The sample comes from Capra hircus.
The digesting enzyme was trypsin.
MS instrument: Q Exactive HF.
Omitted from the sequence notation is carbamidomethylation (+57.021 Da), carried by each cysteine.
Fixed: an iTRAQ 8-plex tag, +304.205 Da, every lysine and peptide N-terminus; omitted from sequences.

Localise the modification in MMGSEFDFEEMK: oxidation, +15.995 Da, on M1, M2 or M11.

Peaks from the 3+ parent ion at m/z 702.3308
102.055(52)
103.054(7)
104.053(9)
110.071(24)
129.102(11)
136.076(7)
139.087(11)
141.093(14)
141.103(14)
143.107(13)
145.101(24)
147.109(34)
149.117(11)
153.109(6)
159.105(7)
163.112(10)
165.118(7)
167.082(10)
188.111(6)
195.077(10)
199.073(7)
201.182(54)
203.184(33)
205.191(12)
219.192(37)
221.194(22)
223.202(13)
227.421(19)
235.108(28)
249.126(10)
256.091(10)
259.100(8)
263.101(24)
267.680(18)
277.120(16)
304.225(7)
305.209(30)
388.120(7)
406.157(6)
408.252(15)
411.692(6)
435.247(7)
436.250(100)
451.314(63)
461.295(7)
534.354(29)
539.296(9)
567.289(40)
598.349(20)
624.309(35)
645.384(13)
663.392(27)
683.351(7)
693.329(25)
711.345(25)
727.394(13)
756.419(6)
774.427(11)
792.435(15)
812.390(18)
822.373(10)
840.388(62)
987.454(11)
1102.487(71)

The modified site is M11, giving MMGSEFDFEEM(+15.99)K. The assignment to M11 agrees with b(2)+ at 567.289, b(5)+ at 840.388 and b(7)+ at 1102.487, while the assignment to M2 does not. b(1)+ at 436.250, b(5)+ at 840.388 and b(7)+ at 1102.487 can be explained by M11 but not by M1.

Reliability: 99%
Peak identities:
436.250 → b(1)+
1102.487 → b(7)+
451.314 → y(1)+
840.388 → b(5)+
102.055 → imm. E
567.289 → b(2)+
624.309 → b(3)+
305.209 → cleaved tag
534.354 → y(2)-CH4SO+
663.392 → y(3)-CH4SO+
711.345 → b(4)+
693.329 → b(4)-H2O+
598.349 → y(2)+
812.390 → a(5)+
408.252 → a(1)+
792.435 → y(4)-CH4SO+
727.394 → y(3)+
987.454 → b(6)+
822.373 → b(5)-H2O+
104.053 → imm. M
539.296 → a(2)+
683.351 → a(4)+
406.157 → internal-FEE